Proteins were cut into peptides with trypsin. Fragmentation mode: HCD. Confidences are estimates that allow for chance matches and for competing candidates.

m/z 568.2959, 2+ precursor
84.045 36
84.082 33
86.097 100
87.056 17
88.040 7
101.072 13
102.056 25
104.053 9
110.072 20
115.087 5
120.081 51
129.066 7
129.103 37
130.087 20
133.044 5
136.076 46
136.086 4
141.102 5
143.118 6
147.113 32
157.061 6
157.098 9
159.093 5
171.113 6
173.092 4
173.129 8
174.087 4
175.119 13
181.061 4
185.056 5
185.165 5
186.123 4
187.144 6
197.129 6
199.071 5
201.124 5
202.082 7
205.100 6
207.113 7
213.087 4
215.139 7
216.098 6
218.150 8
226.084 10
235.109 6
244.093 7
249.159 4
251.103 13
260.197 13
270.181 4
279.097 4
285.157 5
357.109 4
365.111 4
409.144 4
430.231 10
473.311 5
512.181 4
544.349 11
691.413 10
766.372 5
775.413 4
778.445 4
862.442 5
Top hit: ENNSFANVLK
Certainty: fairly high, 90%
Also possible: -
PTMs: none
Chemical formula: C49H78N14O17
Theoretical neutral mass: 1134.5669 Da
Backbone bonds with an ion: 7 of 9
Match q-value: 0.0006
Neutral mass: 1134.577 Da
Order not fixed by the main ion series: E1-N2, N7-V8
Assignments: 86.097 L/I immonium, 120.081 F immonium, 129.103 y1-H2O, 84.045 E-H2O immonium, 84.082 K-NH3 immonium, 147.113 y1, 102.056 a1, 130.087 y1-NH3, 87.056 N immonium, 260.197 y2, 544.349 y5, 226.084 b2-H2O, 691.413 y6, 244.093 b2, 216.098 a2, 473.311 y4, 285.157 internal ANV, 778.445 y7